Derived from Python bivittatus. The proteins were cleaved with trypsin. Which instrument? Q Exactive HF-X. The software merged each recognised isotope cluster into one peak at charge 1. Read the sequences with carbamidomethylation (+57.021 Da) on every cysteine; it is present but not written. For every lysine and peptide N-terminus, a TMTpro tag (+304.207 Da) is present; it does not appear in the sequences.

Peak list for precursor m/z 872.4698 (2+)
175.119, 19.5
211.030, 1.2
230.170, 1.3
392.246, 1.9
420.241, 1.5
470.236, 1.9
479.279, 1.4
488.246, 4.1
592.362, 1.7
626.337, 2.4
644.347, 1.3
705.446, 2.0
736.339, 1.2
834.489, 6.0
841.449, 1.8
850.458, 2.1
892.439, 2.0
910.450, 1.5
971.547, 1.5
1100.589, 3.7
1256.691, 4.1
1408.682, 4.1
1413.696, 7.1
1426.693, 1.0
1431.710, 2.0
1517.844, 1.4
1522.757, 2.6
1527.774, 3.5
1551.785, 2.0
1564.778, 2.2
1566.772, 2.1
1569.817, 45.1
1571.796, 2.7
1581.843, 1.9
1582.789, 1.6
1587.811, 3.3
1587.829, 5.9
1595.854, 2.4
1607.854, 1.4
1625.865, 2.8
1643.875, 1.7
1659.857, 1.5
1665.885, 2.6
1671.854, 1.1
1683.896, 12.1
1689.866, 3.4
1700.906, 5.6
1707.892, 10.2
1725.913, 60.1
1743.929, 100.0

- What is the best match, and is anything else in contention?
  1) SSILEHERPTDR	99%

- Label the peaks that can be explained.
  y1 = 175.119, b1 = 392.246, y4-H2O = 470.236, b2 = 479.279, y4 = 488.246, b3 = 592.362, y5-H2O = 626.337, y5 = 644.347, b4 = 705.446, b5 = 834.489, y7-H2O = 892.439, y7 = 910.450, b6 = 971.547, b7 = 1100.589, b8 = 1256.691, b11 = 1569.817, prec = 1743.929

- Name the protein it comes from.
  Sorbin and SH3 domain-containing protein 2 isoform X1 (SORBS2, A0A9F5MUI1), residues 534 to 545.

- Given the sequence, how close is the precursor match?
  The computed m/z is 872.4691; the error is therefore +0.8 ppm.